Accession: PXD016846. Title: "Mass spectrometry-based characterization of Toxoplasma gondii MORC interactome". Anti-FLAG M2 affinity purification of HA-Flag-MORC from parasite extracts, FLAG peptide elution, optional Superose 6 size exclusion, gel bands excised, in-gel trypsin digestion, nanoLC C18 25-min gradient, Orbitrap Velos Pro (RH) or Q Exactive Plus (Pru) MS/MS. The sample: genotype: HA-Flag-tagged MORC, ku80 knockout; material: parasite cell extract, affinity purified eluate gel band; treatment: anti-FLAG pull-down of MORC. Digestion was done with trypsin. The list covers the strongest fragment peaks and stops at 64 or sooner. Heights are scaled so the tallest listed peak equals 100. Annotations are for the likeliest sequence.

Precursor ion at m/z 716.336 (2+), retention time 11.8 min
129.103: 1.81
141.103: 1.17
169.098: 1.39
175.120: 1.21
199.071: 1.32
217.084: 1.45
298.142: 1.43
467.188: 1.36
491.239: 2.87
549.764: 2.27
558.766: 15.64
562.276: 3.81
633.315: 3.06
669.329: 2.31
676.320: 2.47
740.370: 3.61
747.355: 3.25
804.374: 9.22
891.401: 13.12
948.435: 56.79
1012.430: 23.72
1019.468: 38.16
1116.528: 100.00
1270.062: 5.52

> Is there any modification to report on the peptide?
Reportable modification: yes; carbamidomethylation on C12.

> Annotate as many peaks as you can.
m/z 175.120: y1 +R
m/z 491.239: y4 +C[+57.0215]GV
m/z 562.276: y5 +A
m/z 633.315: y6 +A
m/z 747.355: y7 +N
m/z 804.374: y8 +G
m/z 891.401: y9 +S
m/z 948.435: y10 +G
m/z 1019.468: y11 +A
m/z 1116.528: y12 +P
m/z 558.766: y12^2
m/z 217.084: b2 +DT
m/z 549.764: y12-H2O^2
m/z 199.071: b2-H2O
m/z 298.142: b3-H2O
m/z 141.103: int(PA-CO)
m/z 169.098: int(PA)

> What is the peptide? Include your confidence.
DTVPAGSGNAAC[+57.0215]GVR (near certain)